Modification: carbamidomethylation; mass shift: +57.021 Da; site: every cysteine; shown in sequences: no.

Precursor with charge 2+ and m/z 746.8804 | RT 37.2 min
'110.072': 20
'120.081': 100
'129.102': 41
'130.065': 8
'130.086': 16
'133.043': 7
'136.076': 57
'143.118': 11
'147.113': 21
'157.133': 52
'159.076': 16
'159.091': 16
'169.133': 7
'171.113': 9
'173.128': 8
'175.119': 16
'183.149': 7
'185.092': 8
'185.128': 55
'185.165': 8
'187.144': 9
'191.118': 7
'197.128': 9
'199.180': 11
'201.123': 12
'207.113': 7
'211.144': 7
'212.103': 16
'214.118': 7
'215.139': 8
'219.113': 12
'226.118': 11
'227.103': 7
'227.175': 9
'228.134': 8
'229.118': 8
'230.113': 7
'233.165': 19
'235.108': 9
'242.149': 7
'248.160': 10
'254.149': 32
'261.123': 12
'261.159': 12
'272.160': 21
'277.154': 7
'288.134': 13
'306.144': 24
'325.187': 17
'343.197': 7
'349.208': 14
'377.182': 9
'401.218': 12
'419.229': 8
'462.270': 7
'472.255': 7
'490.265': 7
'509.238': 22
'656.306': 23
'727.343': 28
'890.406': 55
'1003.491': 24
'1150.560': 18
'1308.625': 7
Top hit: LASAFIYAFCTTK
Estimated probability: 99%
Other possibilities: -
PTMs: only the fixed ones; Calculated monoisotopic mass: 1491.7432 Da; Backbone bonds with an ion: 11 of 12
Fragment annotation: [(147.113, "y(1)"), (248.160, "y(2)"), (349.208, "y(3)"), (509.238, "y(4)"), (656.306, "y(5)"), (727.343, "y(6)"), (890.406, "y(7)"), (1003.491, "y(8)"), (1150.560, "y(9)"), (1308.625, "y(11)"), (185.128, "b(2)"), (272.160, "b(3)"), (343.197, "b(4)"), (490.265, "b(5)"), (129.102, "y(1)-H2O"), (130.086, "y(1)-NH3"), (254.149, "b(3)-H2O"), (325.187, "b(4)-H2O"), (472.255, "b(5)-H2O"), (157.133, "a(2)"), (462.270, "a(5)"), (159.076, "internal-AS"), (191.118, "internal-AF-CO"), (207.113, "internal-YA-CO"), (212.103, "internal-ASA-H2O"), (219.113, "internal-AF"), (230.113, "internal-ASA"), (233.165, "internal-FI-CO"), (235.108, "internal-YA"), (261.159, "internal-FI"), (277.154, "internal-IY"), (288.134, "internal-SAF-H2O"), (306.144, "internal-SAF"), (377.182, "internal-ASAF"), (419.229, "internal-SAFI"), (120.081, "immonium F"), (133.043, "immonium C(cam)"), (136.076, "immonium Y")]

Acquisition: For digestion, trypsin was used. Data were collected with HCD fragmentation on Q Exactive.